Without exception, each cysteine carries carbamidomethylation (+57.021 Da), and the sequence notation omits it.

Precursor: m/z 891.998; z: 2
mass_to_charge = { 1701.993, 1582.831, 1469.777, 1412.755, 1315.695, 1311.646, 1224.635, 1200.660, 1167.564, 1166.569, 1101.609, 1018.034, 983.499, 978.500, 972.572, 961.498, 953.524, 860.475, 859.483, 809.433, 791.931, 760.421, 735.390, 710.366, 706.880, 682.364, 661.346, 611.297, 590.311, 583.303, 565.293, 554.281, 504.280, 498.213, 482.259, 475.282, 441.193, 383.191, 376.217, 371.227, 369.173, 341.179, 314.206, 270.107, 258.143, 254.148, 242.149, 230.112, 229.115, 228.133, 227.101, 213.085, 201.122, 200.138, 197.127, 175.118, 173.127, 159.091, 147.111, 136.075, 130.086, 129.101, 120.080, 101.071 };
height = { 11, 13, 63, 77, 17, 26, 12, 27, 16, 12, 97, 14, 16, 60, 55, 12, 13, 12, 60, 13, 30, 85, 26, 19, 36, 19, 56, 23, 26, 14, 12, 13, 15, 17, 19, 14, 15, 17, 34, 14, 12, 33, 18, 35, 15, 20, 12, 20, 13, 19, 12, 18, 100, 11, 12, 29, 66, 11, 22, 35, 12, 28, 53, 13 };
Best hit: SLLGPDVELVVADVTQK - almost certain, 99%
Modifications: none | Backbone bonds with an ion: 14 of 16 | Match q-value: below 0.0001 | Protein: NADH:ubiquinone oxidoreductase intermediate-associated protein 30 domain-containing protein (AXG93_3658s1030, A0A176VM39) | Residues: 165-181 | Observed mass: 1781.981 Da
Explained peaks: imm(Q) = 101.071; y1-H2O = 129.101; y1-NH3 = 130.086; y1 = 147.111; a2 = 173.127; b2 = 201.122; int. PD = 213.085; int. VE = 229.115; int. TQ = 230.112; y2-NH3 = 258.143; int. GPD = 270.107; b3 = 314.206; int. GPDV = 369.173; b4 = 371.227; y3 = 376.217; int. LGPD = 383.191; int. PDVE = 441.193; y4 = 475.282; int. PDVEL = 554.281; b6-H2O = 565.293; b6 = 583.303; y5 = 590.311; y6 = 661.346; b7 = 682.364; y13++ = 706.880; y14++ = 735.390; y7 = 760.421; y15++ = 791.931; y8 = 859.483; y9 = 972.572; y10 = 1101.609; y11 = 1200.660; y12 = 1315.695; y13 = 1412.755; y14 = 1469.777

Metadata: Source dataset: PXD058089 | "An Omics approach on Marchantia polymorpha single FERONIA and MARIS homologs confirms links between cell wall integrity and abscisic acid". The sample originates from Marchantia polymorpha. Sample details: run type: fraction series; material: thallus with rhizoids; pooled conditions: Tak-1, Tak-2, Mpfer-1, Mpmri-1; extract: strong cation exchange fractionation; fraction: SCX fraction 8. The protease used was trypsin. The measurements used Q Exactive Plus as the mass spectrometer and HCD for fragmentation.